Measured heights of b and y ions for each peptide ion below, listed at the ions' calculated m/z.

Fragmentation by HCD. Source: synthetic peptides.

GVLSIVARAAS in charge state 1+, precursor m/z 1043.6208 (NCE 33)
157.097	75	b2
270.181	362	b3
357.213	861	b4
404.225	237	y4
470.297	400	b5
475.262	212	y5
569.366	237	b6
574.331	187	y6
640.403	125	b7
687.415	125	y7
774.447	125	y8
796.504	999	b8
867.541	287	b9
887.531	50	y9
938.578	662	b10

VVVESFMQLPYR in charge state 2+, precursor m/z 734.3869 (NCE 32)
175.119	110	y1
199.144	999	b2
298.213	190	b3
338.182	30	y2
435.235	629	y3
548.319	280	y4
661.356	20	b6
676.378	280	y5
792.396	10	b7
807.418	450	y6
920.455	10	b8
954.487	340	y7
1033.539	10	b9
1041.519	819	y8
1170.561	699	y9
1269.630	689	y10
1368.698	30	y11

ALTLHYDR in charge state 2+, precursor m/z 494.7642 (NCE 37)
175.119	669	y1
185.128	490	b2
286.176	230	b3
290.146	110	y2
295.638	839	y4++
402.704	120	y6++
453.209	639	y3
459.246	60	y7++
590.268	999	y4
703.352	440	y5
804.400	759	y6
917.484	30	y7

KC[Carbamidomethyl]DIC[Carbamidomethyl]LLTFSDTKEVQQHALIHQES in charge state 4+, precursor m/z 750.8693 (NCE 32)
106.050	149	y1
235.092	21	y2
289.133	128	b2
339.141	319	b5++
363.151	255	y3
395.683	159	b6++
404.160	138	b3
467.741	96	y8++
500.210	840	y4
502.749	298	b8++
517.244	372	b4
549.953	85	y14+++
588.295	85	y15+++
613.294	213	y5
617.306	117	y16+++
619.799	32	b10++
645.333	43	y11++
666.329	117	y17+++
677.275	744	b5
700.012	64	y18+++
709.855	106	y12++
726.378	234	y6
735.354	85	b18+++
737.706	32	y19+++
759.033	170	b19+++
773.902	106	y13++
790.359	999	b6
796.728	64	b20+++
797.415	298	y7
824.426	191	y14++
828.744	43	y21+++
834.422	53	b21+++
856.405	64	b14++
880.109	96	b22+++
881.940	202	y15++
903.443	372	b7
905.939	64	b15++
925.456	340	y16++
934.474	138	y8
969.969	43	b16++
998.990	244	y17++
1004.490	138	b8
1033.998	43	b17++
1049.514	330	y18++
1062.533	43	y9
1106.056	96	y19++
1151.559	32	b9
1190.591	43	y10
1242.613	43	y21++

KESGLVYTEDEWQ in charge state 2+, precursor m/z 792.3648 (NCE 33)
147.076	999	y1
258.145	150	b2
333.156	450	y2
345.177	30	b3
402.198	20	b4
515.282	170	b5
577.225	20	y4
614.351	380	b6
719.330	20	b12++
777.414	160	b7
807.316	20	y6
878.462	40	b8
970.379	10	y7
1007.504	50	b9
1122.531	100	b10
1251.574	180	b11
1437.653	20	b12

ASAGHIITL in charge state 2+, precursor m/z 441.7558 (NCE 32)
132.102	669	y1
159.076	300	b2
233.150	719	y2
424.194	799	b5
537.278	999	b6
596.377	20	y5
650.362	340	b7
653.398	30	y6
724.435	50	y7
751.410	90	b8
811.467	50	y8

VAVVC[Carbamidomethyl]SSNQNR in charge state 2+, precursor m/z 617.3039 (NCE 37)
171.113	689	b2
175.119	120	y1
270.181	390	b3
289.162	40	y2
369.250	30	b4
417.220	40	y3
433.183	50	y7++
531.263	70	y4
618.295	170	y5
705.327	490	y6
865.358	999	y7
964.427	579	y8
1063.495	170	y9
1134.532	50	y10

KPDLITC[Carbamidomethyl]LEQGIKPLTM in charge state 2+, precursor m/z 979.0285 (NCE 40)
150.058	244	y1
226.155	682	b2
251.106	999	y2
341.182	317	b3
364.190	122	y3
454.266	512	b4
461.243	536	y4
567.350	560	b5
589.338	463	y5
668.398	219	b6
828.428	292	b7
941.512	268	b8
1070.555	244	b9
1198.614	98	b10
1255.635	195	b11

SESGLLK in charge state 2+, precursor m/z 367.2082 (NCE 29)
147.113	280	y1
217.082	360	b2
260.197	340	y2
373.281	60	y3
430.302	140	y4
517.334	999	y5
646.377	140	y6